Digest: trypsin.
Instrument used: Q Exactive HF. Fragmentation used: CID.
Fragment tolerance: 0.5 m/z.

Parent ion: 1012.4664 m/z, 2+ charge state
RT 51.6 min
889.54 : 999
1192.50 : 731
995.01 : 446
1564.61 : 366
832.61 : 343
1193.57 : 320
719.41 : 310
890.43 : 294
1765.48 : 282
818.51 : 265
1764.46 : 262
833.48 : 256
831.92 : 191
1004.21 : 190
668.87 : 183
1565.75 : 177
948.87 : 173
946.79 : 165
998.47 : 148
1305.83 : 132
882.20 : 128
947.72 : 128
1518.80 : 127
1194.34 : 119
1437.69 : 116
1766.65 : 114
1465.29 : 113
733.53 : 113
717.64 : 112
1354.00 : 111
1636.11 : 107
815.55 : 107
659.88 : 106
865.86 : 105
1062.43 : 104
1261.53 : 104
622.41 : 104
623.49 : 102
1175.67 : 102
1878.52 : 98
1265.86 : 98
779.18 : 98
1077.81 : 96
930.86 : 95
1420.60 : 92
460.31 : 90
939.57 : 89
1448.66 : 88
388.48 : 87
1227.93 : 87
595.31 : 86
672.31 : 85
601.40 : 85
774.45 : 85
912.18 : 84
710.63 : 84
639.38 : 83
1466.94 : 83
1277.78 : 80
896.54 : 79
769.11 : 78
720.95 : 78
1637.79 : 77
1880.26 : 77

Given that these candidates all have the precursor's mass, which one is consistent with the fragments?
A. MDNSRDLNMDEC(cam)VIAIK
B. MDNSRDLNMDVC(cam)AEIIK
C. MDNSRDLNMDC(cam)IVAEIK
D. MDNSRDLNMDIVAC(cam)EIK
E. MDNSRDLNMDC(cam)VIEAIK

C: MDNSRDLNMDC(cam)IVAEIK. b and y ions that find a matching peak: 12 for A, 13 for B, 18 for C, 14 for D and 15 for E.

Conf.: 0.99
Peak labels: 460.31 -> y4, 672.31 -> y6, 719.41 -> b6, 733.53 -> b12^2+, 815.55 -> b7-NH3 or y7-NH3, 818.51 -> b14^2+, 832.61 -> y7 or b7, 889.54 -> y15^2+, 939.57 -> b16^2+, 1077.81 -> b9, 1175.67 -> y10-NH3 or b10-NH3, 1192.50 -> y10 or b10, 1305.83 -> y11, 1420.60 -> y12, 1437.69 -> a12, 1448.66 -> b12-NH3, 1564.61 -> b13, 1565.75 -> b13 isotope